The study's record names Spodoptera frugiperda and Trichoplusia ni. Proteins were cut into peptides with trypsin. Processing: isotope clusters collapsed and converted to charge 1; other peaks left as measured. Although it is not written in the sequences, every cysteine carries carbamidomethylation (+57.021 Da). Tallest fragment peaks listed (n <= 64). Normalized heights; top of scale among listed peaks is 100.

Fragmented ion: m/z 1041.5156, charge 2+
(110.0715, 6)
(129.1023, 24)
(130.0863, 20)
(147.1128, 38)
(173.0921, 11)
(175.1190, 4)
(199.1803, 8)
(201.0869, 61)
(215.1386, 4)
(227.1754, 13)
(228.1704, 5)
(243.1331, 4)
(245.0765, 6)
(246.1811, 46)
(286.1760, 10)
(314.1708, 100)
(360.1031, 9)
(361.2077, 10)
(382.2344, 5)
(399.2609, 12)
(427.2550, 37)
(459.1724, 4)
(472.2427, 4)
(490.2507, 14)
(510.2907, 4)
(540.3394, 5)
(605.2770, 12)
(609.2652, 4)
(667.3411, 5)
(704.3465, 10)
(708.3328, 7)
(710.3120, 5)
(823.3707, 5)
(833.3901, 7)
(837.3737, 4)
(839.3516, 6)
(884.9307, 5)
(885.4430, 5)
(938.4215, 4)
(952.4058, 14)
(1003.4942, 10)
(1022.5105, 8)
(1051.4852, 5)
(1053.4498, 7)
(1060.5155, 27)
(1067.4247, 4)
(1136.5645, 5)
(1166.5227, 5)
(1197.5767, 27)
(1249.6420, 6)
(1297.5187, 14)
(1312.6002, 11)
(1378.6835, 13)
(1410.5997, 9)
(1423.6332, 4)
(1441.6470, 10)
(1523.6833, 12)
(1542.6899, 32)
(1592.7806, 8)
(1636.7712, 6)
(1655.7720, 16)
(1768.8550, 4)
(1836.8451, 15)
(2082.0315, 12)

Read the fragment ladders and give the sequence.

Since the precursor at m/z 1041.5156 has charge 2+, its neutral mass is 2081.017 Da.

y series | from C-terminus | start H2O + H+ (19.018):
y1 147.1128: +128.0950 = K
y2 246.1811: +99.0683 = V
y3 361.2077: +115.0266 = D
y4 490.2507: +129.0430 = E
y5 605.2770: +115.0263 = D
y6 704.3465: +99.0695 = V
y7 833.3901: +129.0436 = E
y9 1003.4942: +170.1041 = possibly A + V, or G + L/I
y10 1060.5155: +57.0213 = G
y11 1197.5767: +137.0612 = H
y12 1312.6002: +115.0235 = D
y13 1441.6470: +129.0468 = E
y14 1542.6899: +101.0429 = T
y15 1655.7720: +113.0821 = L/I
y16 1768.8550: +113.0830 = L/I
What is left from the last y ion to MH+: 313.17 = a gap, not read here

b ions read from the N-terminal end; the starting point is a proton (1.007):
b2 201.0869: +200.0796 = possibly A + E
b3 314.1708: +113.0839 = L/I
b4 427.2550: +113.0842 = L/I
b5 540.3394: +113.0844 = L/I
b(n) 1022.5105: +482.1711 = a gap, not read here
b(n) 1136.5645: +114.0540 = a mass that would fit N, or G + G
b(n) 1249.6420: +113.0775 = L/I
b(n) 1378.6835: +129.0415 = E
b(n) 1592.7806: +214.0971 = possibly D + V
b(n) 1836.8451: +244.0645 = possibly D + E
Mass difference, last b ion to MH+ minus H2O: 227.17 = possibly K + V

Between the cleavages of b 1136.5645 and y 1003.4942, by the precursor mass: 57.03 = G

From these steps alone: [200.0796]LLLTEDHGGLEVDEDVK. L is written for L/I.

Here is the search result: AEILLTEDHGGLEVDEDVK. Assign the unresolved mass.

AE weighs 200.080, for the gap of 200.0796.
The whole peptide comes to 2081.016 Da, against 2081.017 measured.

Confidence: secure, 99%
Interpreted peaks:
m/z 147.1128: y1
m/z 246.1811: y2
m/z 361.2077: y3
m/z 490.2507: y4
m/z 605.2770: y5
m/z 704.3465: y6
m/z 833.3901: y7
m/z 1003.4942: y9
m/z 1060.5155: y10
m/z 1197.5767: y11
m/z 1312.6002: y12
m/z 1441.6470: y13
m/z 1542.6899: y14
m/z 1655.7720: y15
m/z 1768.8550: y16
m/z 884.9307: y16++
m/z 201.0869: b2
m/z 314.1708: b3
m/z 427.2550: b4
m/z 540.3394: b5
m/z 1022.5105: b9
m/z 1136.5645: b11
m/z 1249.6420: b12
m/z 1378.6835: b13
m/z 1592.7806: b15
m/z 1836.8451: b17
m/z 129.1023: y1-H2O
m/z 130.0863: y1-NH3
m/z 228.1704: y2-H2O
m/z 472.2427: y4-H2O
m/z 1423.6332: y13-H2O
m/z 173.0921: a2
m/z 286.1760: a3
m/z 399.2609: a4
m/z 2082.0315: precursor
m/z 199.1803: internal-IL-CO
m/z 215.1386: internal-LT
m/z 227.1754: internal-IL
m/z 243.1331: internal-EI
m/z 245.0765: internal-ED
m/z 360.1031: internal-DED
m/z 459.1724: internal-VDED
m/z 110.0715: H immonium